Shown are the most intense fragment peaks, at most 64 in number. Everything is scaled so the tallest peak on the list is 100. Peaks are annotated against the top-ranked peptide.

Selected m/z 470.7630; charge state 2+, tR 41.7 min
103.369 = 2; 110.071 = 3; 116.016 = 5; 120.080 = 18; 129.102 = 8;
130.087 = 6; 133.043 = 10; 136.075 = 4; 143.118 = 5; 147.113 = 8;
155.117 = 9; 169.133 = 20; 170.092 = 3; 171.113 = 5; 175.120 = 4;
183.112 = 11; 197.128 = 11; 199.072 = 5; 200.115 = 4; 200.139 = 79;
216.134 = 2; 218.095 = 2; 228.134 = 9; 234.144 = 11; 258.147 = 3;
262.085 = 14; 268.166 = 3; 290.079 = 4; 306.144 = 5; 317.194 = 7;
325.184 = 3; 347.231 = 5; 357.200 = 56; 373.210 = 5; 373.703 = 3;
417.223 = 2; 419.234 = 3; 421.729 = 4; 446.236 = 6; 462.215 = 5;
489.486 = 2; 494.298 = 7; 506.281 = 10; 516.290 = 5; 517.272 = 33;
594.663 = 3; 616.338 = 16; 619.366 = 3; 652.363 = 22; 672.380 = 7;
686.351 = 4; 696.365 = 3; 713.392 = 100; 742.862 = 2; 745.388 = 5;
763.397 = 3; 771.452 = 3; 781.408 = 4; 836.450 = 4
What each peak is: VA-CO internal 143.12; PV-CO internal 169.13; VA internal 171.11; y1 175.12; PV internal 197.13; a2 200.14; b2 228.13; PVA internal 268.17; y3 317.19; b3 325.18; y7++ 357.20; y4 446.24; y5 517.27; y6 616.34; y7-NH3 696.37; y7 713.39
Best candidate: NLPVAEAAR
Certainty: firm, 99%
Chemical formula: C40H69N13O13 | Matched intensity: 59% | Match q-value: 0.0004 | From protein: Catalase (Cat, G3GYY6) | Position in protein: 272-280 | Protein's organism: Cricetulus griseus | Measured neutral mass: 939.511 Da | Stretches of unproven order: N1-L2

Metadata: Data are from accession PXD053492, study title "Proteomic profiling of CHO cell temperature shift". Taxonomy: Cricetulus griseus. Experimental condition: strain: CHO-K1 (monoclonal antibody producing); material: cells; medium: SFM-II; treatment: temperature shift to 31 °C. Protein cleavage by trypsin. The instrument in this experiment was Orbitrap Eclipse; ions were fragmented by HCD.